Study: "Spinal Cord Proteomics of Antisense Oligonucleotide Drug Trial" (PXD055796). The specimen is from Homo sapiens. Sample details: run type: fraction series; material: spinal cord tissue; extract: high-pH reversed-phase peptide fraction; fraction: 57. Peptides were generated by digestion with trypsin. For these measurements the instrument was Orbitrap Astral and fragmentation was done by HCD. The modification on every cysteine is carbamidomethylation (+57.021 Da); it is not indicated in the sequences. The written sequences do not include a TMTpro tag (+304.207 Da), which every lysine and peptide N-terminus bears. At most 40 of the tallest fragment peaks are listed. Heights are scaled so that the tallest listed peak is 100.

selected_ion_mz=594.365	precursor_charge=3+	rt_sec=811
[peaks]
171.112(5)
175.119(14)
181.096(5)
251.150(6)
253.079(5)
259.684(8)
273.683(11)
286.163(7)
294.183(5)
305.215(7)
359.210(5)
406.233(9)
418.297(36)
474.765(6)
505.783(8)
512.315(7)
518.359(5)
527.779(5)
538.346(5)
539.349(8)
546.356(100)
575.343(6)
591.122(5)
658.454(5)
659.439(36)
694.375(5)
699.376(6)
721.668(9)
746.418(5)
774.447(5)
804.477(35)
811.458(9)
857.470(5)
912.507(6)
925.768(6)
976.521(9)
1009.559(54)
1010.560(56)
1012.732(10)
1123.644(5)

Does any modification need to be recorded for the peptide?
No.

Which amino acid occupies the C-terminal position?
Arginine, i.e. R.

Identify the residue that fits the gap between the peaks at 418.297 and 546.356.
The distance between the peaks is 128.059, which fits the residue mass of glutamine (Q), 128.059.

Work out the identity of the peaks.
175.119 -> y1 +R, 538.346 -> y4 +HLL, 811.458 -> y6 +LC, 406.233 -> y6²⁺, 912.507 -> y7 +T, 1009.559 -> y8 +P, 418.297 -> b1 +L, 546.356 -> b2 +Q, 659.439 -> b3 +I, 518.359 -> a2, 251.150 -> internal-HL, 305.215 -> cleaved tag, 1010.560 -> y8 M+1

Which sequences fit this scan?
LQIIPTLCHLLR
Certainty: 0.99
Also possible: none close

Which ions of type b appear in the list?
b1, b2 and b3.

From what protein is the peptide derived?
Gasdermin-E (GSDME, O60443), residues 410 to 421.

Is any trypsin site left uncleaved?
No.

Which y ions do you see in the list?
y1, y4, y6, y7 and y8.